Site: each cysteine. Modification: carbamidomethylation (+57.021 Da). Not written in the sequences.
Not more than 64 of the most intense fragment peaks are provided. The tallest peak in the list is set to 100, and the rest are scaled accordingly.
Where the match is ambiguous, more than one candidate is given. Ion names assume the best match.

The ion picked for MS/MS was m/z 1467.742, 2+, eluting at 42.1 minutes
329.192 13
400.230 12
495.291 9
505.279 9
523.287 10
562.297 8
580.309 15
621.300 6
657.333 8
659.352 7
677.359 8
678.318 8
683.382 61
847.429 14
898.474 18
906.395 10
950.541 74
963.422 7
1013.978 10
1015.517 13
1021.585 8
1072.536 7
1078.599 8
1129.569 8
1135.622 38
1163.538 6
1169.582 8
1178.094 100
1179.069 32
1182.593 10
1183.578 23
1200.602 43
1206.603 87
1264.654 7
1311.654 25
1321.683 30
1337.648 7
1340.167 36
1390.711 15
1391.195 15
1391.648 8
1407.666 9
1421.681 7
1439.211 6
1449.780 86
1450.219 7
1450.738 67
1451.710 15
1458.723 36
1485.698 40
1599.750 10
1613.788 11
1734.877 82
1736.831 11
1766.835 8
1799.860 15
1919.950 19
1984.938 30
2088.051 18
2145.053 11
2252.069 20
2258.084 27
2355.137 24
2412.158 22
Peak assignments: y3 (329.192), y4 (400.230), a6 (495.291), b6-H2O (505.279), b6 (523.287), b7-H2O (562.297), b7 (580.309), b8-H2O (659.352), b8 (677.359), y7 (683.382), b10 (847.429), y10 (950.541), b12 (1015.517), y11 (1021.585), b13 (1072.536), y12 (1078.599), y25^2 (1129.569), y13 (1135.622), y26-NH3^2 (1169.582), y26^2 (1178.094), b14-H2O (1182.593), b14-NH3 (1183.578), b14 (1200.602), y27^2 (1206.603), y14 (1264.654), y29^2 (1311.654), y15 (1321.683), y30^2 (1340.167), y31^2 (1390.711), y32^2 (1439.211), y16 (1449.780), precursor-H2O^2 (1458.723), b17 (1485.698), b18 (1613.788), y19 (1734.877), b20 (1799.860), y21 (1919.950), b23 (1984.938), y23 (2088.051), y24 (2145.053), b26 (2252.069), y25 (2258.084), y26 (2355.137), y27 (2412.158)
Peptide call: GPTGPIGPP(+15.99)GPAGQP(+15.99)GDKGEGGAPGLP(+15.99)GIAGPR
Confidence: 75%
Competing matches: another sequence or form 25%
Measured neutral mass: 2933.469 Da

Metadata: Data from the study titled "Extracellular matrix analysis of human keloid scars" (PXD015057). Taxonomy: Homo sapiens. Experimental condition: material: dermis (de-epithelialized skin); extract: 4 M guanidine hydrochloride (integral ECM fraction). Digested with trypsin. MS used: Q Exactive.